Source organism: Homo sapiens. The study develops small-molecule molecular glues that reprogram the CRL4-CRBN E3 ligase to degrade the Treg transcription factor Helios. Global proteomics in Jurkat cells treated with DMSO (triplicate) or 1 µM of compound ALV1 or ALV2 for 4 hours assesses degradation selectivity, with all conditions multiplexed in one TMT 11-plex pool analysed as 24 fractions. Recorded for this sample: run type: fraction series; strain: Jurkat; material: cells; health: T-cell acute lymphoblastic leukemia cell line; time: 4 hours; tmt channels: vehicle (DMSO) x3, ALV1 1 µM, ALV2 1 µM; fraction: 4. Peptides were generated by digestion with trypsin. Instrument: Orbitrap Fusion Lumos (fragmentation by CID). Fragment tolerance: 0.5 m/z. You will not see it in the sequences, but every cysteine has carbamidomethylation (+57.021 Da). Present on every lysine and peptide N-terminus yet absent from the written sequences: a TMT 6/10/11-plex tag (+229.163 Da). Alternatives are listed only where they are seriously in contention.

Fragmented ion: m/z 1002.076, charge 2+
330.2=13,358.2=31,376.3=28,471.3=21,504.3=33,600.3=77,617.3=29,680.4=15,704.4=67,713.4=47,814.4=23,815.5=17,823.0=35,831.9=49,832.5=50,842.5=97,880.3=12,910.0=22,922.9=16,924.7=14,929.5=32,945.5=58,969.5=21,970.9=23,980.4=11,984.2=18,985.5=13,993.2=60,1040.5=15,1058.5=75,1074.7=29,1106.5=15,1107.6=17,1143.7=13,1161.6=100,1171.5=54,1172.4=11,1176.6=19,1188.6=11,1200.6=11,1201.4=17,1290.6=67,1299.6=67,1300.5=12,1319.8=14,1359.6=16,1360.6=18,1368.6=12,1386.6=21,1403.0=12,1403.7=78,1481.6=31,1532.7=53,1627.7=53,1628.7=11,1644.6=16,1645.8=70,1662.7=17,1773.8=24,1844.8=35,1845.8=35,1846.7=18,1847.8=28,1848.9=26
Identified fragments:
| m/z | ion |
|---|---|
| 376.3 | y1 +K |
| 504.3 | y2 +Q |
| 617.3 | y3 +L |
| 704.4 | y4 +S |
| 832.5 | y5 +Q |
| 945.5 | y6 +L |
| 1074.7 | y7 +E |
| 1161.6 | y8 +S |
| 1290.6 | y9 +E |
| 1403.7 | y10 +L |
| 1532.7 | y11 +E |
| 1645.8 | y12 +L |
| 358.2 | b1 +Q |
| 471.3 | b2 +L |
| 600.3 | b3 +E |
| 713.4 | b4 +L |
| 842.5 | b5 +E |
| 929.5 | b6 +S |
| 1058.5 | b7 +E |
| 1171.5 | b8 +L |
| 1299.6 | b9 +Q |
| 1386.6 | b10 +S |
| 1627.7 | b12 +LQ |
| 1040.5 | b7-H2O |
| 1368.6 | b10-H2O |
| 330.2 | a1 |
| 1143.7 | y8-H2O or a8 |
| 993.2 | p-H2O++ |
| 1172.4 | b8 M+1 |
| 1300.5 | b9 M+1 |
| 1628.7 | b12 M+1 |
Plausible peptides:
- QLELESELQSLQK (high, 99%)
Modified residues: only the fixed ones; Formula: C82[13C]8H153N19[15N]2O29; Monoisotopic mass: 2002.1352 Da; Intensity explained: 67%; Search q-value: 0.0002